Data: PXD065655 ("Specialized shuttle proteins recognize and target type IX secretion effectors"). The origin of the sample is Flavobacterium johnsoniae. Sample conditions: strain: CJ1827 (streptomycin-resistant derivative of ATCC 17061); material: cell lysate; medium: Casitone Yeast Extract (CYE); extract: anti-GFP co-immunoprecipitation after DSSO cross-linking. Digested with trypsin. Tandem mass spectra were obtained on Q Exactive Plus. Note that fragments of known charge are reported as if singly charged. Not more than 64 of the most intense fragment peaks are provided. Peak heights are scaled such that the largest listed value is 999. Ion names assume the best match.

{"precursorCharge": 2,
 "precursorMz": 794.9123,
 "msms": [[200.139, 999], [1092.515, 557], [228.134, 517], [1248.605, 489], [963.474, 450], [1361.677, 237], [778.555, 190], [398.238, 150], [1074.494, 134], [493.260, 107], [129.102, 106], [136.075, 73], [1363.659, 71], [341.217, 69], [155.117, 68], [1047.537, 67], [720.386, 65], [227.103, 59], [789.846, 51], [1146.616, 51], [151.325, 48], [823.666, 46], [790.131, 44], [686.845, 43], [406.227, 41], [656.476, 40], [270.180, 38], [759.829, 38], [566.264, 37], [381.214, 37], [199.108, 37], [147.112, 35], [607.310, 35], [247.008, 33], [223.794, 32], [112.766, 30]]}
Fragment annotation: 147.112 -> y1 +K, 406.227 -> y4 +TAS, 493.260 -> y5 +S, 720.386 -> y7 +LN, 963.474 -> y10 +GGE, 1092.515 -> y11 +E, 1248.605 -> y13 +GV, 1361.677 -> y14 +L, 228.134 -> b2 +(cam)-GI, 341.217 -> b3 +L, 398.238 -> b4 +G, 129.102 -> y1-H2O, 1074.494 -> y11-H2O, 200.139 -> a2, 270.180 -> int(LGV)
Leading candidate: (cam)-GILGVEGGELNSTASK (prob. 65%)